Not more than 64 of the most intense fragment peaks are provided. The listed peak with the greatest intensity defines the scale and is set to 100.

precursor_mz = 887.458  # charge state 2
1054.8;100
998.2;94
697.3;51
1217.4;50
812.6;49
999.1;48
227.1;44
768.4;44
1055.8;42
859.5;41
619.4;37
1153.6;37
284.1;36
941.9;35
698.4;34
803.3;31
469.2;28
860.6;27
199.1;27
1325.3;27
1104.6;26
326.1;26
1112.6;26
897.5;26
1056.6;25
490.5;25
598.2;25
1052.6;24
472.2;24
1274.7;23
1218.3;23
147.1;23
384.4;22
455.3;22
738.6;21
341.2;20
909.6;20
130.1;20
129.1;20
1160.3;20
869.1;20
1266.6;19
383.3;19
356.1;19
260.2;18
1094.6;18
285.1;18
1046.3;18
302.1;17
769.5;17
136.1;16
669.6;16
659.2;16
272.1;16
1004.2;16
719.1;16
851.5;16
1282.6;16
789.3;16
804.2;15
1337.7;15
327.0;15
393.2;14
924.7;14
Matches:
#1 TSTFALTNSTMPYVLK - 0.90
Mods: none; Formula: C80H128N18O25S; Theoretical neutral mass: 1772.9019 Da; Explained intensity: 17%; Measured neutral mass: 1772.901 Da; Order taken from the database: T1-F4, N8-S9, T10-M11, P12-V14
Fragment ions:
y5: 619.4
y10: 1153.6
y9: 1052.6
y1: 147.1
y3-H2O: 341.2
y1-NH3: 130.1
y1-H2O: 129.1
y11: 1266.6
y2: 260.2
Imm-Y: 136.1
y12++: 669.6
b3-H2O: 272.1
y7: 851.5
y12: 1337.7

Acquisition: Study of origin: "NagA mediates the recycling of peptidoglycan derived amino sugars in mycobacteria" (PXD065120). The material is from Mycolicibacterium smegmatis. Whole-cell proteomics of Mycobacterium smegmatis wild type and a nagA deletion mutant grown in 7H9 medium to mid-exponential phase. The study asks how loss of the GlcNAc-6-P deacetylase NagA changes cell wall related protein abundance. Recorded for this sample: material: whole cells; medium: Middlebrook 7H9; time: mid-exponential phase (OD600 0.8); genotype: wild type. The peptides result from digestion with trypsin. Analysis was carried out on Orbitrap Fusion. Fragments were measured at unit resolution, so match them within 0.5 m/z.